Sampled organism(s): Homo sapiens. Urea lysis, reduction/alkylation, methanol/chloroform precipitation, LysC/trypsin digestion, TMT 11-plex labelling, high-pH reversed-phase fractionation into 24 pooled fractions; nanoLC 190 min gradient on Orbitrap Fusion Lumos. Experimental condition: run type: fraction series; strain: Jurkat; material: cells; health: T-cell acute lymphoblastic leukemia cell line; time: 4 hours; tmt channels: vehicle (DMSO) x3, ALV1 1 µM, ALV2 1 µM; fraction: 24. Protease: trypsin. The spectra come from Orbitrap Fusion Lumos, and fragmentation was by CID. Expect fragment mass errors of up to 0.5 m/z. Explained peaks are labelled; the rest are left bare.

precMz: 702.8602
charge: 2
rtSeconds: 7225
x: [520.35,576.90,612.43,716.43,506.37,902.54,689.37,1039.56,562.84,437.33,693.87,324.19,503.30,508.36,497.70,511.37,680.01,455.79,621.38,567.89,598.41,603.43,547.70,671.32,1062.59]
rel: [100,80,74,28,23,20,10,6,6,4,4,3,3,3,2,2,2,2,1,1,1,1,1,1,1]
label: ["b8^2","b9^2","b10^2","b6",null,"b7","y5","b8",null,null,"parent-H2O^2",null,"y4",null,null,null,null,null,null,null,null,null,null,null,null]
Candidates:
* [TMT6plex]-LSGGGDWHIAY | 99%
Mods: a TMT 6/10/11-plex tag on the N-terminus
Elemental formula: C62[13C]4H94N15[15N]O18
Explained intensity: 85%
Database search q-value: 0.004
From protein: Ubiquitin carboxyl-terminal hydrolase 14 (USP14, P54578)
Protein's organism: Homo sapiens
Measured neutral mass: 1403.706 Da
Order not shown by the fragments: L1-D6